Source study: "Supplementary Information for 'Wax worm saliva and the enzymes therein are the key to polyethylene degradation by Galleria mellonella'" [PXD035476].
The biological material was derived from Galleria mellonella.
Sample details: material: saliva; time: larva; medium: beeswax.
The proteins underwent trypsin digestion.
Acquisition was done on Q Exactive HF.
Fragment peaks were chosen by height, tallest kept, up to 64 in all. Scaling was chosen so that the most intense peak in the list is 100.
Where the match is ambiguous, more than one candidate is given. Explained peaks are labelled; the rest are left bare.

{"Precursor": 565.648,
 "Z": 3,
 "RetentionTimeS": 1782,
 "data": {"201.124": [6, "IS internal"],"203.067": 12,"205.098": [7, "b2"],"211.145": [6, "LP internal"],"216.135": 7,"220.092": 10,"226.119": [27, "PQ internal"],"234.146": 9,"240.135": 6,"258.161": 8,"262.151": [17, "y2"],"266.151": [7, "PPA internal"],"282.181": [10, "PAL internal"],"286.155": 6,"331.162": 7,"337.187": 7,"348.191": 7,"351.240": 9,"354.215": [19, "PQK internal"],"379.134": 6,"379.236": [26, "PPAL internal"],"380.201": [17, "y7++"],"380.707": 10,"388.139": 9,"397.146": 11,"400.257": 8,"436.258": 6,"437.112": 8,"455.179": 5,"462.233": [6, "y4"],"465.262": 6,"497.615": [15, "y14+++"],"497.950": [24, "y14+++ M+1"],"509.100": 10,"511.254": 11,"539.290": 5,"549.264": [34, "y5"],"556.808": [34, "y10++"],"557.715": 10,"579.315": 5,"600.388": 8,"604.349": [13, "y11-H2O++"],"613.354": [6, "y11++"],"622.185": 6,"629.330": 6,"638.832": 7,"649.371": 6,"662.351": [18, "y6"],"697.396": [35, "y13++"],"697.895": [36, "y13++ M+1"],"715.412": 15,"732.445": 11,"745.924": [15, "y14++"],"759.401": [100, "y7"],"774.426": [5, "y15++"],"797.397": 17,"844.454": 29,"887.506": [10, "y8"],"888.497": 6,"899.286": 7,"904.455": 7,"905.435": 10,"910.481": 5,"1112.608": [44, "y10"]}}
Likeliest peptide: FGPPALPQKPISAESR
Chance of being right: 99%
Modified residues: none; Monoisotopic mass: 1693.9152 Da; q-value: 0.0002; Source protein: N-acetylneuraminate lyase (LOC113519674, A0A6J1X3S6); Residues: 275-290; Organism: Galleria mellonella; Observed mass: 1693.922 Da